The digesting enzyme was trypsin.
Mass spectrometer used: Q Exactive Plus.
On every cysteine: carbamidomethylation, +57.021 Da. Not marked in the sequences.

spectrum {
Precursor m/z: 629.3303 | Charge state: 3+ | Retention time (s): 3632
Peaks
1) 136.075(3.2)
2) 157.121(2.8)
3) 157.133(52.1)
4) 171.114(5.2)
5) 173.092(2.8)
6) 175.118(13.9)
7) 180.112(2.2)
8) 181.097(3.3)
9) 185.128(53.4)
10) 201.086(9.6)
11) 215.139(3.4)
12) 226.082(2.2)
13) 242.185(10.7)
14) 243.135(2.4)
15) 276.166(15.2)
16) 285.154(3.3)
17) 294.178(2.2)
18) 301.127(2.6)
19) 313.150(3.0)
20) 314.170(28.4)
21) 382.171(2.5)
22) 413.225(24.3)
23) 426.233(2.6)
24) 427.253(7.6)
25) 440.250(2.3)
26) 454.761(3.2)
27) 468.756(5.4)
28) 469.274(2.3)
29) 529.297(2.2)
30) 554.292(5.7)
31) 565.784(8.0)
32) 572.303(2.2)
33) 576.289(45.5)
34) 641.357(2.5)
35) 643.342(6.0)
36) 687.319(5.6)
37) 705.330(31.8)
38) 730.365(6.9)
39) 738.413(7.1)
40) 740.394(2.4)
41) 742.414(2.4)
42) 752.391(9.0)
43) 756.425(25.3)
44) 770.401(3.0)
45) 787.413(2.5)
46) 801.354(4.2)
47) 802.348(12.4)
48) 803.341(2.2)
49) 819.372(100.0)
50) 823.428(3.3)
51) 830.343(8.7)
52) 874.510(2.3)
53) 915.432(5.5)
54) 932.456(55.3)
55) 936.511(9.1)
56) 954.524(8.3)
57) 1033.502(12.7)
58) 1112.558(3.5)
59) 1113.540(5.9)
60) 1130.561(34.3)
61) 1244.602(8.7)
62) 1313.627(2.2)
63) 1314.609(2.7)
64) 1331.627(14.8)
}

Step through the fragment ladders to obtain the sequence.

The precursor ion at m/z 629.3303 carries charge 3+, so its neutral mass is 1884.969 Da.

Here is the y series, read from the C-terminus and starting from water plus a proton (19.018):
y1 175.118: +156.100 = R
y2 276.166: +101.048 = T
y3 413.225: +137.059 = H
y4 576.289: +163.064 = Y
y5 705.330: +129.041 = E
y6 819.372: +114.042 = N
y7 932.456: +113.084 = L/I
y8 1033.502: +101.046 = T
y9 1130.561: +97.059 = P
y10 1244.602: +114.041 = N
y11 1331.627: +87.025 = S
MH+ minus the last y ion: 554.35 = a gap of unknown composition

b-ion ladder, read starting at the N-terminus, from a single proton (1.007):
b2 185.128: +184.121 = a gap, perhaps A + L/I
b3 314.170: +129.042 = E
b4 427.253: +113.083 = L/I
b 756.425: +329.172 = a gap of unknown composition
b 954.524: +198.099 = a gap, perhaps P + T

From b 427.253, y 1331.627 and the neutral mass: 128.10 = K

Sequence with mass gaps: [gap 184.121]ELKSNPTLNEYHTR. Read L as L or I.

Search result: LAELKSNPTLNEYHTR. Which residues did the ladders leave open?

Gap 184.121 -> LA (184.121)
Calculated mass 1884.969 Da; observed 1884.969 Da.

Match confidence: confident, 99%
Explained peaks:
| m/z | ion |
|---|---|
| 175.118 | y1 |
| 276.166 | y2 |
| 413.225 | y3 |
| 576.289 | y4 |
| 705.330 | y5 |
| 819.372 | y6 |
| 932.456 | y7 |
| 1033.502 | y8 |
| 1130.561 | y9 |
| 565.784 | y9^2 |
| 1244.602 | y10 |
| 1331.627 | y11 |
| 730.365 | y12^2 |
| 185.128 | b2 |
| 314.170 | b3 |
| 427.253 | b4 |
| 756.425 | b7 |
| 954.524 | b9 |
| 687.319 | y5-H2O |
| 801.354 | y6-H2O |
| 802.348 | y6-NH3 |
| 915.432 | y7-NH3 |
| 1112.558 | y9-H2O |
| 1113.540 | y9-NH3 |
| 1313.627 | y11-H2O |
| 1314.609 | y11-NH3 |
| 738.413 | b7-H2O |
| 936.511 | b9-H2O |
| 468.756 | b9-H2O^2 |
| 157.133 | a2 |
| 173.092 | int AE-CO |
| 201.086 | int AE |
| 215.139 | int TL |
| 242.185 | int LK |
| 243.135 | int EL |
| 301.127 | int YH |
| 313.150 | int NPT |
| 426.233 | int NPTL |
| 136.075 | immonium Y |